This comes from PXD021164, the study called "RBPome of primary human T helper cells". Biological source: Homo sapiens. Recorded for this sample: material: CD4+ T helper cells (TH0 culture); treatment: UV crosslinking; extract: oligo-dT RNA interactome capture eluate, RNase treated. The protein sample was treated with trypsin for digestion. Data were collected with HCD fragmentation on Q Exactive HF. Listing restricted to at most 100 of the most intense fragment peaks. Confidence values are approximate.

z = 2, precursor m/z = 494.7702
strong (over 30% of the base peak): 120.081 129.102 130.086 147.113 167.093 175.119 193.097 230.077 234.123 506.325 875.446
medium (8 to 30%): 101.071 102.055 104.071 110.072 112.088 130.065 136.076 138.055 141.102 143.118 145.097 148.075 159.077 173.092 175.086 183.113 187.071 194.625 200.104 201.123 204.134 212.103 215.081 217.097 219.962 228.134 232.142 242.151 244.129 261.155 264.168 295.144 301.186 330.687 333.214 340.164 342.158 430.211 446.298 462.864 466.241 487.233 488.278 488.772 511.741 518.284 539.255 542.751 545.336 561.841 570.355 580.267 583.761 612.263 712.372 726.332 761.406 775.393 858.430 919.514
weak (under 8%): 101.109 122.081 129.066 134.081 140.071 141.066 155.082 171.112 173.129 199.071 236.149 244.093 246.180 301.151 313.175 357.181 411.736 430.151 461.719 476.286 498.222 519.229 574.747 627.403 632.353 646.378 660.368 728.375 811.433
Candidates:
1. INEE[Carbamidomethyl]ISVK 35%
Measured neutral mass: 987.526 Da
Ion assignments: {"101.109": "immonium K", "102.055": "immonium E", "129.102": "y_1-H2O", "130.086": "y_1-NH3", "147.113": "y_1", "228.134": "b_2", "246.180": "y_2", "333.214": "y_3", "357.181": "b_3", "446.298": "y_4", "726.332": "b_6-NH3", "761.406": "y_6", "858.430": "y_7-NH3", "875.446": "y_7"}